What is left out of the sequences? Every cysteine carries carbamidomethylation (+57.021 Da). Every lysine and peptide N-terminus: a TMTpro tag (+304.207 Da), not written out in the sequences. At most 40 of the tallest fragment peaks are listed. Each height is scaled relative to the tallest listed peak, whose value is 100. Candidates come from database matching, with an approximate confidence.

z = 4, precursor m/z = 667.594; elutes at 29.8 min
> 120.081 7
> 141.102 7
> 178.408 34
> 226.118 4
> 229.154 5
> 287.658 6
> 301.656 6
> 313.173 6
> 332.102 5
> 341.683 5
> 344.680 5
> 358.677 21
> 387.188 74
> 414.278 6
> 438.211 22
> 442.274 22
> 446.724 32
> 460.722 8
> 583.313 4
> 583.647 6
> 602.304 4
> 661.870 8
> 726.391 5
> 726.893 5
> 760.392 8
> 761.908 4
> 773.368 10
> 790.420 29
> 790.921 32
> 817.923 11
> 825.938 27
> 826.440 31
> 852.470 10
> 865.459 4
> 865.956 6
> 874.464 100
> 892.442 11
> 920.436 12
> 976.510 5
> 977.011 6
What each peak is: 229.154 = y2+, 852.470 = y7+, 661.870 = y11++, 726.391 = y12++, 761.908 = y13++, 790.420 = y14++, 825.938 = y15++, 874.464 = y16++, 583.313 = y16+++, 976.510 = y18++, 442.274 = b1+, 602.304 = b2+, 301.656 = b2++, 358.677 = b3++, 773.368 = b4+, 387.188 = b4++, 920.436 = b5+, 460.722 = b5++, 865.459 = y16-H2O++, 865.956 = y16-NH3++, 414.278 = a1+, 892.442 = a5+, 226.118 = int(PAG), 332.102 = int(CNG), 120.081 = imm F, 583.647 = y16+++ isotope, 726.893 = y12++ isotope, 790.921 = y14++ isotope, 826.440 = y15++ isotope, 977.011 = y18++ isotope
First choice: HCNGFPAGAEVTNRPSPWRPL
Assignment confidence: near certain
Mods: only the fixed ones
Intensity explained: 78%
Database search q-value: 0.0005
Neutral mass: 2666.347 Da

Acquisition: The material is from Homo sapiens. Cleavage enzyme: trypsin. The spectra come from Orbitrap Fusion Lumos, and fragmentation was by HCD.